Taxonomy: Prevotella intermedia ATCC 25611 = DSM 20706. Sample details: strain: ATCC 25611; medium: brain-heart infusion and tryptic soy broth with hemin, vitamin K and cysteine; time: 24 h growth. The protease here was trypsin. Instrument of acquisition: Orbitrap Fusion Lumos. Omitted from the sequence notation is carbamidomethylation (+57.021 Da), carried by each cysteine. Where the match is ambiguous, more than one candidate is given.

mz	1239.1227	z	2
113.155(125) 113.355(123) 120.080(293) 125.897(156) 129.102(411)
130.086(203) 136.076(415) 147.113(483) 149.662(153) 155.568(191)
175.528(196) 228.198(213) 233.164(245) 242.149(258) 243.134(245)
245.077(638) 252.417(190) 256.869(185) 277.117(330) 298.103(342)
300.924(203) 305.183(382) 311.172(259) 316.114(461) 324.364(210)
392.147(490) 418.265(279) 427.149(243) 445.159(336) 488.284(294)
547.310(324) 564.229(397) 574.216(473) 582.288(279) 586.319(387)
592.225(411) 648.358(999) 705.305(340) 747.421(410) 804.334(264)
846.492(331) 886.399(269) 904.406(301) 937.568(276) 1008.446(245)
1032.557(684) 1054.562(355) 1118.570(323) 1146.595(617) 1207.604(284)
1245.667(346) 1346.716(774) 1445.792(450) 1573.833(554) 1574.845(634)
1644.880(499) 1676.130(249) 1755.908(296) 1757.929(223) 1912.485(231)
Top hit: EADEFIQAGAVTVNGEVVTELGTK (99%)
Mods: none
Chemical formula: C107H173N27O40
Theoretical neutral mass: 2476.2333 Da
Share of listed intensity explained: 70%
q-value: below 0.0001
Neutral mass: 2476.231 Da
Labelled peaks:
113.155(125)[unassigned] 113.355(123)[unassigned] 120.080(293)[immonium F] 125.897(156)[unassigned] 129.102(411)[y1-H2O]
130.086(203)[y1-NH3] 136.076(415)[unassigned] 147.113(483)[y1] 149.662(153)[unassigned] 155.568(191)[unassigned]
175.528(196)[unassigned] 228.198(213)[unassigned] 233.164(245)[unassigned] 242.149(258)[internal IQ] 243.134(245)[internal EL]
245.077(638)[internal DE] 252.417(190)[unassigned] 256.869(185)[unassigned] 277.117(330)[internal EF] 298.103(342)[b3-H2O]
300.924(203)[unassigned] 305.183(382)[y3] 311.172(259)[unassigned] 316.114(461)[b3] 324.364(210)[unassigned]
392.147(490)[internal DEF] 418.265(279)[y4] 427.149(243)[b4-H2O] 445.159(336)[b4] 488.284(294)[unassigned]
547.310(324)[y5] 564.229(397)[a5] 574.216(473)[b5-H2O] 582.288(279)[unassigned] 586.319(387)[unassigned]
592.225(411)[b5] 648.358(999)[y6] 705.305(340)[b6] 747.421(410)[y7] 804.334(264)[unassigned]
846.492(331)[y8] 886.399(269)[b8-H2O] 904.406(301)[b8] 937.568(276)[unassigned] 1008.446(245)[unassigned]
1032.557(684)[y10] 1054.562(355)[unassigned] 1118.570(323)[unassigned] 1146.595(617)[y11] 1207.604(284)[unassigned]
1245.667(346)[y12] 1346.716(774)[y13] 1445.792(450)[y14] 1573.833(554)[y16] 1574.845(634)[y16 M+1]
1644.880(499)[y17] 1676.130(249)[unassigned] 1755.908(296)[y18-NH3] 1757.929(223)[unassigned] 1912.485(231)[unassigned]